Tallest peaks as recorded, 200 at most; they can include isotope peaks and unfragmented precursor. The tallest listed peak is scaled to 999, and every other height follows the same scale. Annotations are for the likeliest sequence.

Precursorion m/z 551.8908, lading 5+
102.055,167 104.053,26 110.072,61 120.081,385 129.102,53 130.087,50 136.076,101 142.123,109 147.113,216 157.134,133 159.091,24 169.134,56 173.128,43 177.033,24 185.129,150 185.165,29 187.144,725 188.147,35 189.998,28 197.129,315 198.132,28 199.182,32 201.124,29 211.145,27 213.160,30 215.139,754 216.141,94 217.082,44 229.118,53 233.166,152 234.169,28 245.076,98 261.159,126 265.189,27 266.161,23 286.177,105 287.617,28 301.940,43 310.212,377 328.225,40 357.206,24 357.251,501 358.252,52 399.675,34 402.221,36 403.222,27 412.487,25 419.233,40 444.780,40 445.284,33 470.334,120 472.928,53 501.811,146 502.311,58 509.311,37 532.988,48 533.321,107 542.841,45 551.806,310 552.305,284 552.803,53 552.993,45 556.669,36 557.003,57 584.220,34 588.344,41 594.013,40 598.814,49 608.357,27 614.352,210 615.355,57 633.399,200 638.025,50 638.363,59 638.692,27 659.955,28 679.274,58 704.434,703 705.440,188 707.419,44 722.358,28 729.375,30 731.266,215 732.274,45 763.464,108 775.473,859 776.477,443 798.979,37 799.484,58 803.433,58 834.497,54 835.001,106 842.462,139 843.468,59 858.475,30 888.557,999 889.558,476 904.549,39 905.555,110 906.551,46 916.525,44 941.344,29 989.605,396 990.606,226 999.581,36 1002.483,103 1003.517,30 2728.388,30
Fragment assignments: 147.113 y1 +K, 588.344 y5, 803.433 y7 +SQ, 402.221 y7 2+, 916.525 y8 +L, 763.464 y13 2+, 509.311 y13 3+, 798.979 y14 2+ +A, 532.988 y14 3+, 834.497 y15 2+ +A, 556.669 y15 3+, 638.025 y17 3+ +DE, 842.462 y22 3+, 731.266 b6, 129.102 y1-H2O, 130.087 y1-NH3, 584.220 b5-H2O, 102.055 imm E, 110.072 imm H, 120.081 imm F, 557.003 y15 3+ iso1, 638.363 y17 3+ iso1, 638.692 y17 3+ iso2, 732.274 b6 iso1, 799.484 y14 2+ iso1, 835.001 y15 2+ iso1
Putative peptide: DDHSFELDEAALNRILLSQAVRDK (strong, 90%)
Molecular formula: C118H191N35O41 | Error: +8.7 ppm | Intensity explained: 16% | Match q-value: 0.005 | From protein: Atlastin-1 (Atl1, Q8BH66) | Organism: Mus musculus | Measured neutral mass: 2754.418 Da | Residues whose order the peaks leave open: H3-E6, D8-E9, L12-L16, S18-Q19, A20-D23
Likely also present: ITLAAYLPLK (2+), giving 215.139 b2, 328.225 b3, 357.251 y3, 470.334 y4, 633.399 y5, 704.434 y6, 775.473 y7, 888.557 y8, 989.605 y9

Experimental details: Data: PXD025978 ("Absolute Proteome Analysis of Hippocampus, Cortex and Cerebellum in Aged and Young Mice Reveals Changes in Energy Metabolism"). Taxonomy: Mus musculus. Recorded for this sample: strain: C57BL/10J; extract: SDS lysate, MED FASP LysC and trypsin digest. The enzyme used for digestion was trypsin. Run on Q Exactive HF, fragmented with HCD.